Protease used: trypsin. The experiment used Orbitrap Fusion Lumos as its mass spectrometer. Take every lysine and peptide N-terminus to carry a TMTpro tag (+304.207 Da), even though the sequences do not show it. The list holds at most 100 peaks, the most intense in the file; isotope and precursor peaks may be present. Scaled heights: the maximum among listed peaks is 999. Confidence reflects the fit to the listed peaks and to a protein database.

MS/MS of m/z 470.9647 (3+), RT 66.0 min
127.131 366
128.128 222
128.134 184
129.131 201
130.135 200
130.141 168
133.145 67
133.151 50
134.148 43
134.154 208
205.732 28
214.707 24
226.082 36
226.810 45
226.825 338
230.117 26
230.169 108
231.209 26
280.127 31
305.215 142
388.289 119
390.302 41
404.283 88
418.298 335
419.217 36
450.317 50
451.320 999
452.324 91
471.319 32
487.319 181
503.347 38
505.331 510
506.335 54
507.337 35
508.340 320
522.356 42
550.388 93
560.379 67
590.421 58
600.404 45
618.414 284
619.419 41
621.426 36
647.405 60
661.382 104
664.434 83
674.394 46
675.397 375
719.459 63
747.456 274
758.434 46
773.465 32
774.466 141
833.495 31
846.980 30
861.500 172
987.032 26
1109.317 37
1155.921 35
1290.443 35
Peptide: LSLENVK
How sure: 99%
Share of listed intensity explained: 68%; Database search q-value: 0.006; Measured neutral mass: 1409.872 Da
Interpreted peaks: y(1)+ = 451.320, y(2)+ = 550.388, y(3)+ = 664.434, b(1)+ = 418.298, b(2)+ = 505.331, b(3)+ = 618.414, b(4)+ = 747.456, b(5)+ = 861.500, y(3)-NH3+ = 647.405, b(2)-H2O+ = 487.319, b(3)-H2O+ = 600.404, a(1)+ = 390.302, a(3)+ = 590.421, a(4)+ = 719.459, cleaved tag = 305.215, tag reporter = 127.131, tag reporter = 128.128, tag reporter = 128.134, tag reporter = 129.131, tag reporter = 130.135, tag reporter = 130.141, tag reporter = 133.145, tag reporter = 133.151, tag reporter = 134.148, tag reporter = 134.154, y(1)+ 13C = 452.324, b(2)+ 13C = 506.335, b(2)+ 13C2 = 507.337, b(3)+ 13C = 619.419